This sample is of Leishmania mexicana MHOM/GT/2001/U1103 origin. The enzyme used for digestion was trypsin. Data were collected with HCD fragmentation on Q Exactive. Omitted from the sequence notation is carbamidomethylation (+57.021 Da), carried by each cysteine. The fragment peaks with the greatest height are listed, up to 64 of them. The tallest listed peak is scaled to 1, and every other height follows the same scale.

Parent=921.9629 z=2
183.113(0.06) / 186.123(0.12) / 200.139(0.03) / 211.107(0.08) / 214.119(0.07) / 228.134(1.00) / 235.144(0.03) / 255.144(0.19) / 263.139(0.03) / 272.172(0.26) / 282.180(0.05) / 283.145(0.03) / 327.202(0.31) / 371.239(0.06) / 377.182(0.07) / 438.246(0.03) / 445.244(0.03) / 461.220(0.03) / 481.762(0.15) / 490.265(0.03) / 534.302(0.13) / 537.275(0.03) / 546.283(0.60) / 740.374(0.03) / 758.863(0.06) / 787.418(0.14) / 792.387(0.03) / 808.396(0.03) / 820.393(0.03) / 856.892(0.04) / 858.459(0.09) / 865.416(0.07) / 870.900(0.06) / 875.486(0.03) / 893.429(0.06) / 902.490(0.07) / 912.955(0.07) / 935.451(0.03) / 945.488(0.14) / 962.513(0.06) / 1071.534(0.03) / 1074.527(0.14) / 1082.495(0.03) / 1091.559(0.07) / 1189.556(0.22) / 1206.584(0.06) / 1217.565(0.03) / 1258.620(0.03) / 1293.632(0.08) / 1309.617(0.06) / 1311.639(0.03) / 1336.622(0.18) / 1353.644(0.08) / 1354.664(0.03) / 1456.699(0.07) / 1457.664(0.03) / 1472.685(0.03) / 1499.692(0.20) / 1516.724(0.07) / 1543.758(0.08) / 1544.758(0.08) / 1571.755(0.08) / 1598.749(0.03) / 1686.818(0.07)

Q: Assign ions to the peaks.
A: 228.134 b(2), 546.283 y(10)²⁺, 327.202 b(3), 272.172 y(2), 1189.556 y(11)-NH3, 1499.692 y(13)-NH3, 255.144 y(2)-NH3, 1336.622 y(12)-NH3, 481.762 y(9)²⁺, 1074.527 y(10)-NH3, 787.418 y(7)-NH3, 945.488 y(9)-NH3, 534.302 y(4), 186.123 int NV-CO, 858.459 y(8)-NH3, 1353.644 y(12), 1544.758 a(14) isotope, 1571.755 b(14), 1543.758 a(14), 211.107 b(2)-NH3, 1516.724 y(13), 214.119 int NV, 1091.559 y(10), 377.182 int NVY, 912.955 prec-H2O²⁺, 865.416 y(15)²⁺, 962.513 y(9), 1309.617 b(12), 758.863 y(13)²⁺, 1206.584 y(11), 371.239 y(3), 537.275 y(10)-H2O²⁺, 263.139 int VY, 1598.749 y(14)-NH3, 200.139 a(2), 808.396 y(14)²⁺, 235.144 int VY-CO, 438.246 y(8)²⁺, 875.486 y(8), 1472.685 b(13), 490.265 b(4)

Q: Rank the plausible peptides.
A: INVYFDESAGGRYVPR 99%